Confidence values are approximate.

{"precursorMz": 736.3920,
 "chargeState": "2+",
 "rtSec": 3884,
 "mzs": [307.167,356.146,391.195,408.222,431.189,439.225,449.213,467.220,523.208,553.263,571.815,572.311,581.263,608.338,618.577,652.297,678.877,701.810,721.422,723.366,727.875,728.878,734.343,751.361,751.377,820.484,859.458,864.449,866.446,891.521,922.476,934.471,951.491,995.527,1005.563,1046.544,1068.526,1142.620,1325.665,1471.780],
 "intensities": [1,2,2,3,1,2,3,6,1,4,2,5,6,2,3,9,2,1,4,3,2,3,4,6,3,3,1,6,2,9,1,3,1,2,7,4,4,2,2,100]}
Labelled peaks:
1471.78,parent
652.30,b6
891.52,y8
1005.56,y9
467.22,b4
864.45,b8
581.26,b5
1046.54,b10-H2O
721.42,y6
734.34,b7-NH3
751.38,b7
408.22,y3
820.48,y7
449.21,b4-H2O
391.20,y3-NH3
608.34,y5
727.88,parent-NH3^2+
1142.62,y10
439.23,a4
571.82,y10^2+
1325.67,b12
678.88,y12^2+
951.49,b9
First choice: DLTHNAVISINFK
Assignment confidence: 0.99
Modifications: none; Molecular formula: C66H106N18O20; Theoretical neutral mass: 1470.7831 Da; Precursor mass error: -9.3 ppm; Matched intensity: 81%; Bond coverage: 10 of 12; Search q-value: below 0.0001; From protein: 5'-3' exoribonuclease (XRN2, F1MKX7); Residues: 744-756; Measured neutral mass: 1470.769 Da

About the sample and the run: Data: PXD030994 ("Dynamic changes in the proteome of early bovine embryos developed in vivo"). organism=Bos taurus. Experimental condition: strain: Holstein (donor dams); material: pooled embryos; setting: developed in vivo; time: blastocyst. The sample was digested using trypsin. The peptides were measured on timsTOF Pro.